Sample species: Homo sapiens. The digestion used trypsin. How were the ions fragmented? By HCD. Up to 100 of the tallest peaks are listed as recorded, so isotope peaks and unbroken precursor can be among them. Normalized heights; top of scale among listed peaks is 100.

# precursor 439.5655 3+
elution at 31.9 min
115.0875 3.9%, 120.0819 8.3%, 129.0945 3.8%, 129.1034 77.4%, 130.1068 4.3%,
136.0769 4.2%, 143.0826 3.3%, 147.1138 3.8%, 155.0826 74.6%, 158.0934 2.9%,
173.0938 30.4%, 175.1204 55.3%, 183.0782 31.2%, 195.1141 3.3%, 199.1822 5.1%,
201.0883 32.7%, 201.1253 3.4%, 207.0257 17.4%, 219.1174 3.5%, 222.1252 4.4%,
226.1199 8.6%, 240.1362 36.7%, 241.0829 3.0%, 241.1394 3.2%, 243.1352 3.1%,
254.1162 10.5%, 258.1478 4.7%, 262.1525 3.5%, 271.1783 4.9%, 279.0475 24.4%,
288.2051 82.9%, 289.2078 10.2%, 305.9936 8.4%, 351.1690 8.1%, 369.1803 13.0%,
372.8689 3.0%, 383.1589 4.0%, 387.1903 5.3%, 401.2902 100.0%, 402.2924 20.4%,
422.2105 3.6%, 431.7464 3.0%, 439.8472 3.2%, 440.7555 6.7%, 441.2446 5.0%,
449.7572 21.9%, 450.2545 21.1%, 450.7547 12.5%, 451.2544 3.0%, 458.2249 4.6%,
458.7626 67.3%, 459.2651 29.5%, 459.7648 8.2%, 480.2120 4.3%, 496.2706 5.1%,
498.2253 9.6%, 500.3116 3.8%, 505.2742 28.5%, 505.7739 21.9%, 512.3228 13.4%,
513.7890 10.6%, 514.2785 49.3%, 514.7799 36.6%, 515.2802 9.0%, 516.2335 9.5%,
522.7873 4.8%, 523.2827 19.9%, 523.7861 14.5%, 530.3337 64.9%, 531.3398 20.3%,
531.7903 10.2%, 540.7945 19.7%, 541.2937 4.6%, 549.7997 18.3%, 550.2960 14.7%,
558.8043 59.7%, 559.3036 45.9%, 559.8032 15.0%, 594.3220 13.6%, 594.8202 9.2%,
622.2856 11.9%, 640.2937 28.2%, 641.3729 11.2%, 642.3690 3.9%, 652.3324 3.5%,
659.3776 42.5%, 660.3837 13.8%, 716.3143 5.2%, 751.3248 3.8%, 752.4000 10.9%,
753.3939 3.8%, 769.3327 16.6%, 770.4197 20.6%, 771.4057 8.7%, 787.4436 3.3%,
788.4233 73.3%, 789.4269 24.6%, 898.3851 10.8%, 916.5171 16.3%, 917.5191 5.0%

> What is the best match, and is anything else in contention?
EAAEKEQ[Deamidated]ELLR (0.99)

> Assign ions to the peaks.
* 115.0875 = AA-CO internal
* 143.0826 = AA internal
* 158.0934 = y1-NH3
* 173.0938 = a2
* 175.1204 = y1
* 183.0782 = b2-H2O
* 201.0883 = b2
* 240.1362 = EK-H2O internal
* 241.1394 = EK-H2O internal isotope
* 243.1352 = EL internal
* 254.1162 = b3-H2O
* 258.1478 = EK internal
* 271.1783 = y2-NH3
* 288.2051 = y2
* 289.2078 = y2 isotope
* 369.1803 = EKE-H2O internal
* 372.8689 = y9^3
* 383.1589 = b4-H2O
* 387.1903 = EKE internal
* 401.2902 = y3
* 402.2924 = y3 isotope
* 449.7572 = y7-H2O^2
* 450.2545 = y7-H2O^2 isotope
* 450.7547 = y7-H2O^2 2nd isotope
* 451.2544 = y7-H2O^2 3rd isotope
* 458.2249 = AEKE internal
* 458.7626 = y7^2
* 459.2651 = y7^2 isotope
* 459.7648 = y7^2 2nd isotope
* 512.3228 = y4-H2O
* 514.2785 = y8-H2O^2
* 514.7799 = y8-H2O^2 isotope
* 515.2802 = y8-H2O^2 2nd isotope
* 516.2335 = EKEQ[Deamidated] internal
* 523.2827 = y8^2
* 523.7861 = y8^2 isotope
* 530.3337 = y4
* 531.3398 = y4 isotope
* 549.7997 = y9-H2O^2
* 550.2960 = y9-H2O^2 isotope
* 558.8043 = y9^2
* 559.3036 = y9^2 isotope
* 559.8032 = y9^2 2nd isotope
* 594.3220 = y10^2
* 594.8202 = y10^2 isotope
* 640.2937 = b6-H2O
* 641.3729 = y5-H2O
* 659.3776 = y5
* 660.3837 = y5 isotope
* 788.4233 = y6
* 789.4269 = y6 isotope
* 898.3851 = b8-H2O
* 916.5171 = y7
* 917.5191 = y7 isotope